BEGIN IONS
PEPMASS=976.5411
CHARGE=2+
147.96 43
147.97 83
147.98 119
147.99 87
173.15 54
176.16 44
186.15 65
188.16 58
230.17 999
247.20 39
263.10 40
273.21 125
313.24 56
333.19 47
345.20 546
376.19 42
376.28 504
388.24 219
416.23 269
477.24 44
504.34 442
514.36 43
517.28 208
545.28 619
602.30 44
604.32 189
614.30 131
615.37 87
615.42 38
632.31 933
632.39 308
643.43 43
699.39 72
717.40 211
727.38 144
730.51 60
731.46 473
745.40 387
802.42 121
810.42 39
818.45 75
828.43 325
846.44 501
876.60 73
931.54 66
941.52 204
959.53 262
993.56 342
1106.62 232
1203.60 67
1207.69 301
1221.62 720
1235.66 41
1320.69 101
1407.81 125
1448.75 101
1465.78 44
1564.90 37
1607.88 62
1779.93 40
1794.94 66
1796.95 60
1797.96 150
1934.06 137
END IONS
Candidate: [+229.1629]-DAESITLFDVQQK[+229.1629] [secure, 99%]
Formula: C81[13C]8H144N18[15N]2O28; Share of listed intensity explained: 82%; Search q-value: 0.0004; Organism: Canis lupus; Neutral mass: 1951.068 Da
Fragment matches: 230.17: whole tag, 632.31: b4, 1221.62: b9, 545.28: b3, 345.20: b1, 376.28: y1, 846.44: b6, 731.46: y4, 504.34: y2, 745.40: b5, 993.56: y6, 828.43: b6-H2O, 632.39: y3, 1207.69: y8, 416.23: b2, 959.53: b7, 388.24: a2, 717.40: a5, 517.28: a3, 941.52: b7-H2O, 604.32: a4, 727.38: b5-H2O, 614.30: b4-H2O, 1407.81: y10, 1448.75: b11, 1320.69: b10, 615.37: y3-NH3, 818.45: a6, 1203.60: b9-H2O, 1607.88: y12, 477.24: TLFD internal, 376.19: LFD internal, 263.10: FD internal

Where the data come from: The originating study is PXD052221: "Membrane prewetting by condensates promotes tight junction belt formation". The specimen is from Canis lupus familiaris. Recorded for this sample: strain: MDCK-II. Protein cleavage by trypsin. The peptides were measured on Orbitrap Fusion Lumos.